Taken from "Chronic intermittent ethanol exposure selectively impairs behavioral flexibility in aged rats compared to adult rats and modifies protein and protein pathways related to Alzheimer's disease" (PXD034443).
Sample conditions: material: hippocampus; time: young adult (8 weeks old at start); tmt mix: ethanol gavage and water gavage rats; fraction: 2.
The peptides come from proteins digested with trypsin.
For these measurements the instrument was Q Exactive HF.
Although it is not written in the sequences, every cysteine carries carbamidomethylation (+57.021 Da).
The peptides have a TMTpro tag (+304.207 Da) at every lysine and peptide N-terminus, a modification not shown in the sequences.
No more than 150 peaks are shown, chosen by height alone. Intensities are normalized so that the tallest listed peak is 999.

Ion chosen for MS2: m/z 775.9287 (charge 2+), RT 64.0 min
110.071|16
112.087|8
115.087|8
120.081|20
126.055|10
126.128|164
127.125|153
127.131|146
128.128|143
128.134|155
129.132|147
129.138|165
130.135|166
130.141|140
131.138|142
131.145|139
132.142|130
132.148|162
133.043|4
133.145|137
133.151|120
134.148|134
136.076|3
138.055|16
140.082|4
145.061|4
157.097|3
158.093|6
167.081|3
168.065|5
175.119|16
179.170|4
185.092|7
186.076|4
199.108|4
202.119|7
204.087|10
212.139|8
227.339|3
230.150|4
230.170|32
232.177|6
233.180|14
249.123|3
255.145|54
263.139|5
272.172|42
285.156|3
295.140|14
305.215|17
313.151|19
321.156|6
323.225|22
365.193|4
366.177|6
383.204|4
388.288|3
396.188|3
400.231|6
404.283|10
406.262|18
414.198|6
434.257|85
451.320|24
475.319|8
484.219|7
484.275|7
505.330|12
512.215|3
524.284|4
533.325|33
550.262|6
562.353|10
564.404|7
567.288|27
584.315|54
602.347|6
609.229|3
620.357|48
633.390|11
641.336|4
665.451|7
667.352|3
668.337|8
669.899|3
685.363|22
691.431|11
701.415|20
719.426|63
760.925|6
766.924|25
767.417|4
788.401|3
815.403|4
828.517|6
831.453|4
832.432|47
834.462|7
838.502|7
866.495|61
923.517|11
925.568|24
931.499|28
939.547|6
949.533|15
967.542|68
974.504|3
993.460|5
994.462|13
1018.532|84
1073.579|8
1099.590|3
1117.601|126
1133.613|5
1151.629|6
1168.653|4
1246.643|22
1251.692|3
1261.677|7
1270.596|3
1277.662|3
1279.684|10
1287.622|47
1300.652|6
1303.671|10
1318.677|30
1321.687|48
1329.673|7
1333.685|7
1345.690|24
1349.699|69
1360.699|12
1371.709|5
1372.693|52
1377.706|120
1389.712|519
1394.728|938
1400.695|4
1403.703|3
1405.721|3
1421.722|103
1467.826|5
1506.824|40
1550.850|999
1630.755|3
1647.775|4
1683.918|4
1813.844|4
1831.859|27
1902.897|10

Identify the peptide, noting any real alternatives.
EVSVFTPSQPR (prob. 0.99)

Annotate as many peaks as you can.
112.087 = immonium R-NH3 | 120.081 = immonium F | 126.128 = tag reporter | 127.125 = tag reporter | 127.131 = tag reporter | 128.128 = tag reporter | 128.134 = tag reporter | 129.132 = tag reporter | 129.138 = tag reporter | 130.135 = tag reporter | 130.141 = tag reporter | 131.138 = tag reporter | 131.145 = tag reporter | 132.142 = tag reporter | 132.148 = tag reporter | 133.145 = tag reporter | 133.151 = tag reporter | 134.148 = tag reporter | 158.093 = y1-NH3 | 175.119 = y1 | 255.145 = y2-NH3 | 272.172 = y2 | 295.140 = int. PSQ-H2O | 305.215 = tag ion | 313.151 = int. PSQ | 383.204 = y3-NH3 | 400.231 = y3 | 406.262 = a1 | 414.198 = int. TPSQ | 434.257 = b1 | 505.330 = a2 | 533.325 = b2 | 567.288 = y5-NH3 | 584.315 = y5 | 602.347 = b3-H2O | 620.357 = b3 | 667.352 = y6-H2O | 668.337 = y6-NH3 | 685.363 = y6 | 691.431 = a4 | 701.415 = b4-H2O | 719.426 = b4 | 766.924 = prec-H2O++ | 815.403 = y7-NH3 | 832.432 = y7 | 838.502 = a5 | 866.495 = b5 | 931.499 = y8 | 939.547 = a6 | 949.533 = b6-H2O | 967.542 = b6 | 1018.532 = y9 | 1099.590 = y10-H2O | 1117.601 = y10 | 1133.613 = b8-H2O | 1151.629 = b8 | 1251.692 = a9 | 1261.677 = b9-H2O | 1279.684 = b9 | 1550.850 = prec

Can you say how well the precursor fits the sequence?
Computed m/z 775.9285, giving +0.2 ppm error.

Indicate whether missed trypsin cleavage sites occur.
Zero.

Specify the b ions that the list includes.
b1, b2, b3, b4, b5, b6, b8 and b9.